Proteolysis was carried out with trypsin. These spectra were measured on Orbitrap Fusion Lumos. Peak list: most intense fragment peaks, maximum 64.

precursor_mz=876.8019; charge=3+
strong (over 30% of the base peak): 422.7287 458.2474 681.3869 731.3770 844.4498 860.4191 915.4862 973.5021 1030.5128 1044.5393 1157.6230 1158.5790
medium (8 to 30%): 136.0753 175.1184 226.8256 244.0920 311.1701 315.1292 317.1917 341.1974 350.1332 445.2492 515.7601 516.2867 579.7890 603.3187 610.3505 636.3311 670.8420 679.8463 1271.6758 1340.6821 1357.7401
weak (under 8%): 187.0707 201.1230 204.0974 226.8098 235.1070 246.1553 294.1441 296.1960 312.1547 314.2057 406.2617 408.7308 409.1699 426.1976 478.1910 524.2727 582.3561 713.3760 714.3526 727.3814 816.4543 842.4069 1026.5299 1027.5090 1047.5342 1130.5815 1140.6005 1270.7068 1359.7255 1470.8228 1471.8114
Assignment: (tmtpro)-TGFAYADQISLLALEQSAQAAR
Probability: 99%
PTMs: a TMTpro tag on the N-terminus
Chemical formula: C110[13C]7H187N29[15N]2O37
Mass error: -1.6 ppm
Share of listed intensity explained: 76%
Bond coverage: 20 of 21
Observed mass: 2627.384 Da
Order taken from the database: G2-F3
Marked peaks:
ion	m/z
b4	681.3869
b5	844.4498
y10	1044.5393
y8	860.4191
y9	973.5021
b6	915.4862
b7	1030.5128
b8	1158.5790
y11	1157.6230
y7	731.3770
immonium Y	136.0753
b3	610.3505
y13	1357.7401
y6	603.3187
internal ADQ	315.1292
internal YAD	350.1332
y4	445.2492
y3	317.1917
y1	175.1184
y5	516.2867
internal DQ	244.0920
b10-H2O	1340.6821
y12	1270.7068
internal YADQ	478.1910
y2	246.1553
a5	816.4543
internal AD	187.0707
internal IS	201.1230
b1	406.2617
y7-NH3	714.3526
internal ISL	314.2057
y10-NH3	1027.5090
internal AY	235.1070
y8-H2O	842.4069
a3	582.3561
y14	1470.8228
y11-NH3	1140.6005
y10-H2O	1026.5299
a8	1130.5815
internal ISL-H2O	296.1960